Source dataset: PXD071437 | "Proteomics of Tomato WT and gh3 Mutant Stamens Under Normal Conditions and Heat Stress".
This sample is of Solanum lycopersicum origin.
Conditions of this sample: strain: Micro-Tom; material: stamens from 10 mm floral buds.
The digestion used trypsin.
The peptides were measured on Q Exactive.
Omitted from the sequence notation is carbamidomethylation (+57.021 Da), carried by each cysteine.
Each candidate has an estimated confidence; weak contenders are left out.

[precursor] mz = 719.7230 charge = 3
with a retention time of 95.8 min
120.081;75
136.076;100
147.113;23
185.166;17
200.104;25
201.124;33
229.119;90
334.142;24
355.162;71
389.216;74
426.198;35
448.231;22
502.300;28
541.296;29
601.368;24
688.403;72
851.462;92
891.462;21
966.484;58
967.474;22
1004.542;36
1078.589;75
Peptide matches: {"VEIQAPEQALGGIYSVLNQK": 0.99}
Modifications: none
Formula: C96H157N25O31
Share of listed intensity explained: 83%
Bonds covered: 10 of 19
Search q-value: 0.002
From protein: Elongation factor 2 (LOC101254320, A0A3Q7HMR2)
Organism: Solanum lycopersicum
Measured neutral mass: 2156.147 Da
Marked peaks:
y1 147.113
y3 389.216
y4 502.300
y5 601.368
y6 688.403
y7 851.462
y10 1078.589
b2 229.119
b5 541.296
b9 966.484
y9-NH3 1004.542
a2 201.124
internal QA 200.104
internal PEQ 355.162
internal QAPE 426.198
imm(Y) 136.076